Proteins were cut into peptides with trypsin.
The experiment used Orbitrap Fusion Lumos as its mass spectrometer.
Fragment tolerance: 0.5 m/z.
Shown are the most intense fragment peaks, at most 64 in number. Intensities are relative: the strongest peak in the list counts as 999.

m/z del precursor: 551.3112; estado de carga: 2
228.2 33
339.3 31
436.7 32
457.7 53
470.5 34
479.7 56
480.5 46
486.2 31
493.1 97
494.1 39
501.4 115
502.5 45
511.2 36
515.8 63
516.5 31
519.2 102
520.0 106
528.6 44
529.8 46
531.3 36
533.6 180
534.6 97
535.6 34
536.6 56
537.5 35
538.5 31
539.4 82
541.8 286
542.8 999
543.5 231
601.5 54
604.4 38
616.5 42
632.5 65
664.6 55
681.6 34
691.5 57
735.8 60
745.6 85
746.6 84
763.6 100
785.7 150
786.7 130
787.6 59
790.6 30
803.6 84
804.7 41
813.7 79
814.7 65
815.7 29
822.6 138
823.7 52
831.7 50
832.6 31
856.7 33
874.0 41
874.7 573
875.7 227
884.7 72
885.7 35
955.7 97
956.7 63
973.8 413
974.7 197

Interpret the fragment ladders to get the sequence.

The neutral mass calculated from the precursor m/z 551.3112 and charge 2+ is 1100.608 Da.

y series, C-terminal residue first, counted from water plus a proton (19.018):
y? 501.4: +482.4 = a stretch of undetermined residues
y? 616.5: +115.1 = D
y? 745.6: +129.1 = E
y? 874.7: +129.1 = E
y? 973.8: +99.1 = V
From the last y ion to the intact peptide (MH+): 127.8 = K/Q

b series, reading in from the N-terminus, initial value a proton (1.007):
b? 601.5: +600.5 = a stretch of undetermined residues
b? 813.7: +212.2 = maybe D + P, or L/I + V; order not shown
b? 884.7: +71.0 = A
b? 955.7: +71.0 = A
Interval from the last b ion to the full peptide (MH+ less H2O): 127.9 = K/Q

Together the steps give (K/Q)VEED(212.2 Da)AA(K/Q), with each open stretch written as its mass.

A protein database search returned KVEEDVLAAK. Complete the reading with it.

212.2 Da is VL, whose residues add up to 212.152.
Peptide mass: 1100.608 Da (calculated).

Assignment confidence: very strong, 99%
Explained peaks: y5 at 501.4, y6 at 616.5, y7 at 745.6, y8 at 874.7, y9 at 973.8, b5 at 601.5, b7 at 813.7, b8 at 884.7, b9 at 955.7, b3-H2O at 339.3, a7 at 785.7, precursor-H2O^2+ at 542.8, y5 isotope at 502.5, y8 isotope at 875.7, b8 isotope at 885.7, y9 isotope at 974.7